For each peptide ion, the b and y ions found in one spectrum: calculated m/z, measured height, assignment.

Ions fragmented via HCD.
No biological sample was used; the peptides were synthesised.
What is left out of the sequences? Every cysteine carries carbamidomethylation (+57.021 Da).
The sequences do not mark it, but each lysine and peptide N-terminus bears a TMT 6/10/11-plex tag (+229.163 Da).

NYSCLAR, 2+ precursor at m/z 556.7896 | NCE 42
175.119 100 y1
246.156 9 y2
344.213 27 b1
359.240 6 y3
507.276 24 b2
519.271 7 y4
594.308 35 b3
606.303 10 y5
754.339 64 b4
769.366 14 y6
867.423 16 b5
938.460 13 b6

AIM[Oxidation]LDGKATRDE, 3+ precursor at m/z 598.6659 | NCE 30
301.207 7 b1
414.291 7 b2
503.280 100 y7 2+
789.438 11 b5

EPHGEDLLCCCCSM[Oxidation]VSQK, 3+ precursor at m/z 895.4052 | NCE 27
359.213 17 b1
376.276 36 y1
390.198 5 b5 2+
419.239 2 y5 2+
447.711 34 b6 2+
462.755 2 y6 2+
504.253 56 b7 2+
504.334 22 y2
542.770 5 y7 2+
560.795 32 b8 2+
591.366 100 y3
593.324 14 b3
622.785 8 y8 2+
640.811 21 b9 2+
650.346 3 b4
690.435 39 y4
702.801 9 y9 2+
720.826 13 b10 2+
779.389 5 b5
782.816 17 y10 2+
800.841 14 b11 2+
837.470 15 y5
839.358 5 y11 2+
880.857 16 b12 2+
894.415 15 b6
924.373 11 b13 2+
924.502 18 y6
997.890 30 b14 2+
1007.500 16 b7
1046.446 3 y15 2+
1047.425 24 b15 2+
1084.533 14 y7
1090.941 8 b16 2+
1120.584 24 b8
1154.970 5 b17 2+
1163.501 6 y17 2+
1244.563 8 y8
1280.614 5 b9
1404.594 7 y9
1564.625 5 y10

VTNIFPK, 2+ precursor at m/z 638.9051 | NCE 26
329.239 50 b1
473.328 100 y2
620.397 50 y3
657.413 50 b4
804.482 50 b5
948.572 50 y6

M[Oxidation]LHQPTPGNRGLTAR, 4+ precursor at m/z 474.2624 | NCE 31
175.119 7 y1
314.178 14 b3 2+
314.514 4 y9 3+
347.204 3 y3
377.206 5 b1
378.207 22 b4 2+
380.548 2 y11 3+
422.741 3 y8 2+
471.267 39 y9 2+
477.257 1 b6 2+
490.290 8 b2
517.309 4 y5
521.791 8 y10 2+
570.318 100 y11 2+
627.349 21 b3
634.347 8 y12 2+
755.407 3 b4

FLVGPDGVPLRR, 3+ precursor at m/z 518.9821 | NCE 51
175.119 67 y1
271.182 24 y4 2+
320.716 1 y5 2+
331.220 2 y2
377.239 100 b1
444.304 2 y3
490.323 75 b2
541.357 22 y4
589.391 21 b3
646.413 20 b4
697.447 3 y6
858.492 4 b6
915.514 1 b7

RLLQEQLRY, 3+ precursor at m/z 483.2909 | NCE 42
182.081 16 y1
193.639 53 b1 2+
250.181 11 b2 2+
306.723 14 b3 2+
338.182 20 y2
370.753 34 b4 2+
386.271 11 b1
435.274 96 b5 2+
451.266 24 y3
499.303 100 b6 2+
555.845 23 b7 2+
579.325 58 y4
612.439 26 b3
708.367 54 y5
740.498 9 b4
836.426 37 y6
869.541 25 b5
949.510 18 y7
997.599 19 b6
1062.594 18 y8

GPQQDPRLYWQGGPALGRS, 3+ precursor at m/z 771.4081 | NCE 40
262.151 2 y2
287.192 17 b1
319.172 5 y3
384.244 2 b2
432.257 2 y4
504.775 1 b7 2+
512.303 11 b3
600.346 4 y6
640.362 15 b4
642.849 1 b9 2+
657.368 6 y7
714.389 15 y8
730.891 2 y13 2+
735.888 46 b10 2+
755.389 100 b5
779.418 90 y14 2+
828.428 1 b12 2+
842.448 9 y9
856.939 3 b13 2+
1028.527 9 y10
1191.591 6 y11
1304.675 6 y12

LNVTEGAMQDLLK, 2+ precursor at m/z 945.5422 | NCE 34
343.254 54 b1
376.276 100 y1
457.297 63 b2
489.360 40 y2
556.366 55 b3
602.444 89 y3
657.413 31 b4
717.471 21 y4
786.456 42 b5
843.477 19 b6
845.529 19 y5
914.514 38 b7
976.570 23 y6
1045.555 19 b8
1047.607 9 y7
1104.628 40 y8
1173.614 11 b9
1233.671 15 y9
1288.641 40 b10
1334.719 28 y10
1401.724 12 b11
1433.787 7 y11
1514.809 9 b12
1547.830 11 y12

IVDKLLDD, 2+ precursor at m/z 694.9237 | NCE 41
249.072 2 y2
343.254 57 b1
442.323 29 b2
457.807 30 b4 2+
514.349 28 b5 2+
557.350 100 b3
570.891 14 b6 2+
628.405 41 b7 2+
832.498 41 y5
947.525 15 y6
1046.593 24 y7

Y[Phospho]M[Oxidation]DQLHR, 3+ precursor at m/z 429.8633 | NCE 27
156.593 20 y2 2+
175.119 57 y1
213.135 17 y3 2+
277.164 24 y4 2+
312.178 100 y2
334.677 4 y5 2+
408.195 13 y6 2+
425.262 94 y3
473.200 33 b1
553.320 7 y4
557.236 8 b6 2+
620.235 13 b2
668.347 3 y5
735.262 48 b3
863.321 26 b4
976.405 7 b5

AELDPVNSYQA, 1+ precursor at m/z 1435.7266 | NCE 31
301.207 4 b1
430.250 11 b2
543.334 8 b3
658.361 100 b4
755.414 7 b5
778.373 4 y7
854.482 13 b6
968.525 13 b7
1055.557 9 b8
1218.620 5 b9
1346.679 6 b10

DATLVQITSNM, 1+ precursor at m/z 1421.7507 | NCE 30
264.101 1 y2
345.197 10 b1
416.234 9 b2
452.181 3 y4
517.282 23 b3
630.366 56 b4
693.324 3 y6
729.434 89 b5
857.493 100 b6
970.577 79 b7
1071.625 35 b8
1158.657 12 b9
1272.700 16 b10